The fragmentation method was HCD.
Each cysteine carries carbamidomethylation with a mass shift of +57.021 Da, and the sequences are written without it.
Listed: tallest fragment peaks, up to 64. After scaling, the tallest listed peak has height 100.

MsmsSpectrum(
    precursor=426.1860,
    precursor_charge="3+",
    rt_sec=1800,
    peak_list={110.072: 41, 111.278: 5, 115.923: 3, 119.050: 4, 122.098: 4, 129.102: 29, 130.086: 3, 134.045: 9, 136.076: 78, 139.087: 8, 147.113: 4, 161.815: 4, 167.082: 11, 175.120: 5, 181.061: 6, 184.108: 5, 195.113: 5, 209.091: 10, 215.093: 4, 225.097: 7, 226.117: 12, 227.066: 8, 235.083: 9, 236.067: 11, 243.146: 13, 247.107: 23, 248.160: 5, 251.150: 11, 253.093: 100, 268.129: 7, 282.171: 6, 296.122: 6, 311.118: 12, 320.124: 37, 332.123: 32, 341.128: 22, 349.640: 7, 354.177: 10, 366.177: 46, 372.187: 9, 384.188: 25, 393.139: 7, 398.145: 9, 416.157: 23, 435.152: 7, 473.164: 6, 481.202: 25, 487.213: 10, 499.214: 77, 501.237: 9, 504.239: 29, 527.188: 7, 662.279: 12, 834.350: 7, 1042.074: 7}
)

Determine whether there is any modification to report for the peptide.
No.

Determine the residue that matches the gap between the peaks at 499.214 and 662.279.
Subtraction gives 163.065, which matches the residue mass of tyrosine (Y) (163.063).

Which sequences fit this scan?
NKEDQYDHLD - 99%

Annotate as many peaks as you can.
* 134.045 = y1
* 384.188 = y3
* 499.214 = y4
* 662.279 = y5
* 243.146 = b2
* 372.187 = b3
* 487.213 = b4
* 366.177 = y3-H2O
* 481.202 = y4-H2O
* 226.117 = b2-NH3
* 354.177 = b3-H2O
* 225.097 = DH-CO internal
* 251.150 = HL internal
* 253.093 = DH internal
* 416.157 = YDH internal
* 110.072 = immonium H
* 136.076 = immonium Y

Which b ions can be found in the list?
b2, b3 and b4.